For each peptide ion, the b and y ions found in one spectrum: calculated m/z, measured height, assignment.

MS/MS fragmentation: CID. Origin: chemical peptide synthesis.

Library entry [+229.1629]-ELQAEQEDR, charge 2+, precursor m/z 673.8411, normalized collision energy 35
• 274.1272 | 0.020 <y4++>
• 290.1459 | 0.240 <y2>
• 359.2128 | 0.290 <b1>
• 374.1670 | 0.030 <y6++>
• 419.1885 | 0.060 <y3>
• 438.1963 | 0.040 <y7++>
• 472.2969 | 0.400 <b2>
• 494.7383 | 0.020 <y8++>
• 547.2471 | 0.470 <y4>
• 600.3555 | 0.650 <b3>
• 747.3268 | 0.230 <y6>
• 800.4351 | 0.560 <b5>
• 875.3854 | 0.250 <y7>
• 928.4937 | 0.270 <b6>
• 988.4694 | 0.570 <y8>
• 1057.5364 | 0.730 <b7>
• 1172.5632 | 1.000 <b8>

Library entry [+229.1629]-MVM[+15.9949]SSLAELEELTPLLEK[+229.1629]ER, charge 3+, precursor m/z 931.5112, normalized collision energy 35
• 557.3451 | 0.375 <y7++>
• 607.3145 | 0.125 <b3>
• 664.4109 | 0.250 <y9++>
• 728.9323 | 0.250 <y10++>
• 849.9956 | 0.250 <y12++>
• 894.4626 | 0.250 <b6>
• 903.5461 | 0.375 <y5>
• 965.4998 | 0.125 <b7>
• 1093.6095 | 0.125 <y17++>
• 1094.5424 | 0.375 <b8>
• 1113.6830 | 1.000 <y7>
• 1214.7306 | 0.375 <y8>
• 1216.6614 | 0.125 <y19++>
• 1309.7073 | 0.125 <b19++>
• 1327.8147 | 0.125 <y9>

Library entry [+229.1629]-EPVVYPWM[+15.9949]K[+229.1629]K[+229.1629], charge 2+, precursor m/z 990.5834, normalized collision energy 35
• 359.2128 | 0.480 <b1>
• 376.2757 | 0.080 <y1>
• 456.2656 | 0.050 <b2>
• 555.3340 | 0.290 <b3>
• 582.3542 | 0.100 <y5++>
• 654.4024 | 0.680 <b4>
• 663.8859 | 0.140 <y6++>
• 713.4200 | 0.100 <y7++>
• 733.5336 | 0.110 <y2>
• 762.9543 | 0.010 <y8++>
• 802.9492 | 0.070 <b9++>
• 811.4807 | 0.810 <y9++>
• 817.4657 | 1.000 <b5>
• 880.5690 | 0.190 <y3>
• 914.5185 | 0.100 <b6>
• 1066.6483 | 0.030 <y4>
• 1100.5978 | 0.320 <b7>
• 1163.7010 | 0.900 <y5>
• 1247.6332 | 0.040 <b8>
• 1326.7644 | 0.490 <y6>
• 1425.8329 | 0.120 <y7>
• 1524.9012 | 0.030 <y8>
• 1604.8911 | 0.050 <b9>
• 1621.9540 | 0.450 <y9>

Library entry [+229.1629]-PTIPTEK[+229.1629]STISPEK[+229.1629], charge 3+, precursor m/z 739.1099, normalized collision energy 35
• 301.6892 | 0.020 <y3++>
• 345.2052 | 0.050 <y4++>
• 376.2757 | 0.470 <y1>
• 401.7472 | 0.010 <y5++>
• 428.2707 | 0.210 <b2>
• 495.7871 | 0.040 <y7++>
• 505.3183 | 0.040 <y2>
• 541.3547 | 0.390 <b3>
• 602.3711 | 0.490 <y3>
• 613.3815 | 0.220 <b7++>
• 638.4075 | 0.010 <b4>
• 656.8975 | 0.260 <b8++>
• 674.4160 | 0.530 <y8++>
• 689.4031 | 0.560 <y4>
• 707.4213 | 0.930 <b9++>
• 763.9633 | 0.240 <b10++>
• 789.4612 | 0.100 <y10++>
• 802.4872 | 0.150 <y5>
• 807.4794 | 0.290 <b11++>
• 837.9875 | 1.000 <y11++>
• 856.0057 | 0.030 <b12++>
• 868.4977 | 0.120 <b6>
• 894.5296 | 0.240 <y12++>
• 903.5349 | 0.070 <y6>
• 920.5270 | 0.190 <b13++>
• 945.0534 | 0.100 <y13++>
• 990.5669 | 0.120 <y7>
• 1225.7556 | 0.030 <b7>
• 1347.8248 | 0.020 <y8>
• 1526.9194 | 0.020 <b10>
• 1674.9678 | 0.020 <y11>

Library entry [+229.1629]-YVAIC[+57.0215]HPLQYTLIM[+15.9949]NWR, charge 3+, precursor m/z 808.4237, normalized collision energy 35
• 361.1983 | 0.028 <y2>
• 393.2336 | 0.056 <b1>
• 475.2412 | 0.083 <y3>
• 487.2600 | 0.417 <b6++>
• 492.3019 | 0.083 <b2>
• 535.7864 | 0.083 <b7++>
• 563.3391 | 0.222 <b3>
• 592.3284 | 0.306 <b8++>
• 620.8108 | 0.361 <y9++>
• 622.2766 | 0.222 <y4>
• 656.3577 | 0.778 <b9++>
• 676.4232 | 0.333 <b4>
• 677.3528 | 0.111 <y10++>
• 725.8792 | 0.389 <y11++>
• 735.3607 | 0.278 <y5>
• 737.8893 | 0.250 <b10++>
• 788.4132 | 0.222 <b11++>
• 794.4086 | 0.083 <y12++>
• 836.4538 | 1.000 <b5>
• 844.9552 | 0.194 <b12++>
• 848.4447 | 0.194 <y6>
• 874.4240 | 0.028 <y13++>
• 901.4973 | 0.222 <b13++>
• 949.4924 | 0.361 <y7>
• 966.4846 | 0.056 <y15++>
• 973.5127 | 0.806 <b6>
• 975.0150 | 0.389 <b14++>
• 1032.0364 | 0.083 <b15++>
• 1112.5558 | 0.417 <y8>
• 1125.0760 | 0.028 <b16++>
• 1240.6143 | 0.333 <y9>
• 1353.6984 | 0.083 <y10>
• 1450.7511 | 0.250 <y11>

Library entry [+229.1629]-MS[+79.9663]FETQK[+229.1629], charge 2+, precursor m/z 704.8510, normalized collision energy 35
• 361.2107 | 0.180 <b1>
• 376.2757 | 0.260 <y1>
• 504.3343 | 0.140 <y2>
• 528.2090 | 0.140 <b2>
• 605.3820 | 0.450 <y3>
• 675.2775 | 0.080 <b3>
• 734.4246 | 0.240 <y4>
• 804.3201 | 0.210 <b4>
• 881.4930 | 1.000 <y5>
• 905.3677 | 0.010 <b5>
• 1033.4263 | 0.050 <b6>
• 1048.4913 | 0.080 <y6>

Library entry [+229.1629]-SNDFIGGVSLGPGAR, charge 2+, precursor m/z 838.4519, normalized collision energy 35
• 317.2022 | 0.045 <b1>
• 400.2303 | 0.068 <y4>
• 431.2452 | 0.091 <b2>
• 457.2518 | 0.068 <y5>
• 546.2721 | 0.955 <b3>
• 570.3358 | 0.068 <y6>
• 657.3679 | 0.136 <y7>
• 693.3405 | 0.250 <b4>
• 756.4363 | 0.045 <y8>
• 806.4246 | 0.273 <b5>
• 813.4577 | 0.159 <y9>
• 863.4460 | 0.068 <b6>
• 870.4792 | 0.364 <y10>
• 920.4675 | 0.136 <b7>
• 983.5632 | 0.182 <y11>
• 1019.5359 | 0.182 <b8>
• 1106.5680 | 0.114 <b9>
• 1130.6317 | 1.000 <y12>
• 1219.6520 | 0.068 <b10>
• 1245.6586 | 0.068 <y13>
• 1276.6735 | 0.114 <b11>
• 1359.7015 | 0.091 <y14>
• 1501.7848 | 0.068 <b14>

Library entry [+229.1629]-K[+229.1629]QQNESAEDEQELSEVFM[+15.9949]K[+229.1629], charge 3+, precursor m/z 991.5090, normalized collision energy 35
• 376.2757 | 0.179 <y1>
• 479.2977 | 0.026 <b4++>
• 523.3112 | 0.154 <y2>
• 543.8190 | 0.128 <b5++>
• 587.4281 | 0.205 <b1>
• 614.3282 | 0.026 <y8++>
• 622.8536 | 0.128 <b7++>
• 670.3796 | 0.461 <y3>
• 678.3575 | 0.051 <y9++>
• 687.3749 | 0.385 <b8++>
• 715.4867 | 0.026 <b2>
• 744.8884 | 1.000 <b9++>
• 769.4479 | 0.282 <y4>
• 809.4097 | 0.256 <b10++>
• 843.5453 | 0.051 <b3>
• 864.9136 | 0.077 <y12++>
• 873.4390 | 0.359 <b11++>
• 898.4905 | 0.179 <y5>
• 900.4322 | 0.026 <y13++>
• 937.9603 | 0.744 <b12++>
• 957.5882 | 0.051 <b4>
• 994.5023 | 0.077 <b13++>
• 1038.0183 | 0.359 <b14++>
• 1086.6307 | 0.077 <b5>
• 1098.6067 | 0.205 <y7>
• 1102.5396 | 0.846 <b15++>
• 1152.0739 | 1.000 <b16++>
• 1173.6628 | 0.051 <b6>
• 1225.6080 | 0.359 <b17++>
• 1227.6493 | 0.154 <y8>
• 1244.7000 | 0.051 <b7>
• 1299.1257 | 0.179 <b18++>
• 1355.7078 | 0.051 <y9>
• 1373.7426 | 0.077 <b8>
• 1484.7504 | 0.154 <y10>
• 1488.7694 | 0.051 <b9>
• 1599.7773 | 0.051 <y11>
• 1617.8120 | 0.051 <b10>

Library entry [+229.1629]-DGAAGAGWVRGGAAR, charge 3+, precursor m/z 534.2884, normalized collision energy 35
• 159.1002 | 0.060 <y3++>
• 175.1190 | 0.100 <y1>
• 187.6110 | 0.010 <y4++>
• 216.1217 | 0.020 <y5++>
• 246.1561 | 0.010 <y2>
• 343.7065 | 0.030 <y7++>
• 345.1971 | 0.150 <b1>
• 374.2146 | 0.040 <y4>
• 402.2186 | 0.030 <b2>
• 431.2361 | 0.300 <y5>
• 436.7461 | 0.020 <y8++>
• 465.2568 | 0.020 <y9++>
• 473.2557 | 0.130 <b3>
• 500.7754 | 0.020 <y10++>
• 544.2928 | 0.080 <b4>
• 564.8047 | 0.080 <y12++>
• 585.8145 | 0.150 <b10++>
• 587.3372 | 0.010 <y6>
• 600.3232 | 0.070 <y13++>
• 601.3143 | 0.280 <b5>
• 614.3253 | 0.020 <b11++>
• 628.8340 | 1.000 <y14++>
• 642.8359 | 0.080 <b12++>
• 672.3514 | 0.180 <b6>
• 678.3545 | 0.390 <b13++>
• 686.4056 | 0.170 <y7>
• 713.8730 | 0.760 <b14++>
• 729.3729 | 0.460 <b7>
• 915.4522 | 0.110 <b8>
• 1014.5206 | 0.030 <b9>

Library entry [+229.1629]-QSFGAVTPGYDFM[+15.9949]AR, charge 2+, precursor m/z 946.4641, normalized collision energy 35
• 358.2288 | 0.200 <b1>
• 445.2608 | 0.130 <b2>
• 540.2599 | 0.350 <y4>
• 592.3292 | 0.160 <b3>
• 622.2924 | 0.020 <y11++>
• 649.3507 | 0.190 <b4>
• 650.8032 | 0.040 <y12++>
• 655.2868 | 0.060 <y5>
• 720.3878 | 0.430 <b5>
• 724.3373 | 0.010 <y13++>
• 818.3502 | 0.070 <y6>
• 819.4562 | 0.760 <b6>
• 875.3716 | 0.100 <y7>
• 920.5039 | 1.000 <b7>
• 972.4244 | 0.510 <y8>
• 1017.5566 | 0.020 <b8>
• 1073.4720 | 0.320 <y9>
• 1074.5781 | 0.180 <b9>
• 1172.5405 | 0.140 <y10>
• 1237.6415 | 0.140 <b10>
• 1243.5776 | 0.050 <y11>
• 1300.5990 | 0.150 <y12>
• 1352.6685 | 0.790 <b11>
• 1447.6675 | 0.100 <y13>
• 1499.7368 | 0.040 <b12>
• 1534.6995 | 0.170 <y14>
• 1646.7722 | 0.010 <b13>
• 1717.8093 | 0.080 <b14>

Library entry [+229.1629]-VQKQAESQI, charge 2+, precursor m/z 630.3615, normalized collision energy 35
• 260.1605 | 0.056 <y2>
• 329.2386 | 0.028 <b1>
• 347.1925 | 0.139 <y3>
• 357.2290 | 0.014 <b4++>
• 402.2165 | 0.014 <y7++>
• 457.2972 | 0.097 <b2>
• 466.2458 | 0.153 <y8++>
• 476.2351 | 0.083 <y4>
• 500.7849 | 0.167 <b7++>
• 547.2722 | 0.208 <y5>
• 564.8141 | 1.000 <b8++>
• 585.3922 | 0.431 <b3>
• 675.3308 | 0.083 <y6>
• 713.4507 | 0.153 <b4>
• 784.4879 | 0.222 <b5>
• 913.5305 | 0.361 <b6>
• 931.4843 | 0.028 <y8>
• 1000.5625 | 0.194 <b7>